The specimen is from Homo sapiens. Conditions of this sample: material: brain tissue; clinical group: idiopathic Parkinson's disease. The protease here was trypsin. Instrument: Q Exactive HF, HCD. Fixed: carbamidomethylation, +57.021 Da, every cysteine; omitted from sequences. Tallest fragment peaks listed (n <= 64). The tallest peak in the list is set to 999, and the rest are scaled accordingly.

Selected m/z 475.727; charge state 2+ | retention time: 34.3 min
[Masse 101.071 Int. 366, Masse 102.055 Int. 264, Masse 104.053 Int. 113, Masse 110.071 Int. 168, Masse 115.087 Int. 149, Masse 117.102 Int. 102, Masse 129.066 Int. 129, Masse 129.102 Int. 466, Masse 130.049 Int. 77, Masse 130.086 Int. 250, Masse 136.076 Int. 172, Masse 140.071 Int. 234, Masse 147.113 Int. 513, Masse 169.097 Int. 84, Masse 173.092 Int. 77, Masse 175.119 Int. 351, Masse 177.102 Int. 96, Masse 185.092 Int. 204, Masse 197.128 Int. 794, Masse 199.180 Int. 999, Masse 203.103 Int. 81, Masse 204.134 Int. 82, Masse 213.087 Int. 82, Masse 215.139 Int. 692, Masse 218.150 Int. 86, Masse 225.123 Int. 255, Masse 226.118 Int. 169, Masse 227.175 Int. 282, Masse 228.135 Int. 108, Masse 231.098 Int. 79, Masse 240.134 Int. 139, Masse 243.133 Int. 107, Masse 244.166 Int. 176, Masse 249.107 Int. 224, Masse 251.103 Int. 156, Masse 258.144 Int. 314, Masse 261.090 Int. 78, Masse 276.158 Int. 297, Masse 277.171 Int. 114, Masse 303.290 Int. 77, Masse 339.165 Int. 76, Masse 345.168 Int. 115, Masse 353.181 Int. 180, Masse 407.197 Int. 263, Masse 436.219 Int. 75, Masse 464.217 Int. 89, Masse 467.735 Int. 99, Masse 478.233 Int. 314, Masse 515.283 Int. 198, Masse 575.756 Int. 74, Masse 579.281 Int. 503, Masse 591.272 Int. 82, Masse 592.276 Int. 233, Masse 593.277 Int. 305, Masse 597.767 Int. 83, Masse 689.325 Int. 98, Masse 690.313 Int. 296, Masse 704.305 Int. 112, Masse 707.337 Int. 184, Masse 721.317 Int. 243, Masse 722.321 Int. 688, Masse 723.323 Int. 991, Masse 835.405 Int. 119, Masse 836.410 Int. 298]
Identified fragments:
m/z 723.323: y6
m/z 147.113: y1
m/z 129.102: y1-H2O
m/z 101.071: imm. Q
m/z 102.055: imm. E
m/z 130.086: y1-NH3
m/z 592.276: y5
m/z 104.053: imm. M
m/z 228.135: b2
m/z 464.217: y4
m/z 204.134: y2
Putative peptide: VQMQMEGK
Confidence: very strong
Modified residues: none; Chemical formula: C38H67N11O13S2; Theoretical neutral mass: 949.4361 Da; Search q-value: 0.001; From protein: Mitochondrial uncoupling protein 4 (SLC25A27, O95847); Residues: 153-160; Neutral mass: 949.439 Da
Likely also present: ELQTAMEK, 2+, precursor 475.24. Ions: b2 243.133, y3 407.197, y4 478.233, y5 579.281, y6 707.337